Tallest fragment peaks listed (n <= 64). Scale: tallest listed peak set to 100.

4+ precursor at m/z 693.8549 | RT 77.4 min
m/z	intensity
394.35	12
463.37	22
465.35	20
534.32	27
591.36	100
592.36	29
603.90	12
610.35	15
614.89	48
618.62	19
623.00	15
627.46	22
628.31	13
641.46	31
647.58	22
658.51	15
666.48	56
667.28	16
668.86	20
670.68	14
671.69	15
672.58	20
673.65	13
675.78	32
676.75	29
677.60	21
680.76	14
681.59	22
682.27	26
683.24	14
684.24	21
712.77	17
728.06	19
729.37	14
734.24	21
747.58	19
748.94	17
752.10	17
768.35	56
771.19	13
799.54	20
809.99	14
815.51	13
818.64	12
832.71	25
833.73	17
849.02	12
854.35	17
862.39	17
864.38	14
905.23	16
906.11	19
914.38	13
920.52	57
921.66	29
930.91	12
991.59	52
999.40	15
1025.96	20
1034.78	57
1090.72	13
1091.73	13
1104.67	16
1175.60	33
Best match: IVGC[Carbamidomethyl]THITAQ[Deamidated]TAVLMETLGALGAQC[Carbamidomethyl]R
Assignment confidence: weak
Also possible: IVGC[Carbamidomethyl]THITAQTAVLMETLGALGAQC[Carbamidomethyl]R picked at isotope +1 (weak)
The 1 Da shift has two readings: isotope or deamidation.
Labelled peaks, taking the likeliest candidate:
463.37 y3
534.32 y4
591.36 y5
592.36 y5 isotope
734.24 b14 2+
799.54 b15 2+
864.38 b16 2+ or b8-H2O
1175.60 y11

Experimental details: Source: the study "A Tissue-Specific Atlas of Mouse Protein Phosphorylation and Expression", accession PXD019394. Species of origin: Mus musculus. Recorded for this sample: run type: fraction series; material: brain; extract: whole proteome, in-gel tryptic digest; fraction: 6. Peptides were produced with trypsin as the protease. How were the spectra acquired? On LTQ Orbitrap, using CID. Fragment tolerance: 0.5 m/z.